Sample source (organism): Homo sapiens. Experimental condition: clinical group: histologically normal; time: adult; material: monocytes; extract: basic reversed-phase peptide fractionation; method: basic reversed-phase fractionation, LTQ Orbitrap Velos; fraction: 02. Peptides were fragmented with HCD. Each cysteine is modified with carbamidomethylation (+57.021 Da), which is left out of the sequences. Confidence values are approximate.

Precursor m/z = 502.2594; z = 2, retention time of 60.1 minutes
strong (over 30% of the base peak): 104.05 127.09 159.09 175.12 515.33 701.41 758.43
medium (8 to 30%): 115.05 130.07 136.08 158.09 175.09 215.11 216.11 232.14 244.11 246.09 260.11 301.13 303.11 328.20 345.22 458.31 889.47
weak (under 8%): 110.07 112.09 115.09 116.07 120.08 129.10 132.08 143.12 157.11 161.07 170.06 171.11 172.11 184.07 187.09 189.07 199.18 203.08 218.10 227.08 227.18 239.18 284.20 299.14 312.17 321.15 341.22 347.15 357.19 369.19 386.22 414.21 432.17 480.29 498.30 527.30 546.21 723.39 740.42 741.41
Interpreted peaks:
  175.12 y(1) +R
  232.14 y(2) +G
  345.22 y(3) +L
  458.31 y(4) +L
  515.33 y(5) +G
  701.41 y(6) +W
  758.43 y(7) +G
  889.47 y(8) +M
  115.05 b(1) +(carb)-A
  246.09 b(2) +M
  303.11 b(3) +G
  546.21 b(5) +WG
  157.11 y(1)-H2O
  158.09 y(1)-NH3
  215.11 y(2)-NH3
  328.20 y(3)-NH3
  498.30 y(5)-NH3
  741.41 y(7)-NH3
  218.10 a(2)
  143.12 int GL-CO
  161.07 int MG-CO
  171.11 int GL
  189.07 int MG
  199.18 int LL-CO
  216.11 int GW-CO
  227.18 int LL
  244.11 int GW
  284.20 int GLL
  301.13 int GWG
  341.22 int GLLG
  357.19 int WGL
  414.21 int GWGL
  432.17 int MGWG
  104.05 Imm-M
  112.09 Imm-R-NH3
  159.09 Imm-W
What it could be:
1. (carb)-AMGWGLLGR, near certain, 99%
Mods: carbamylation on the N-terminus
Molecular formula: C44H70N14O11S
Monoisotopic mass: 1002.5069 Da
Matched intensity: 81%
Protein match: Neutrophil elastase (ELANE, P08246)
Location: 153-161
Protein's organism: Homo sapiens
Neutral mass: 1002.504 Da
Order taken from the database: none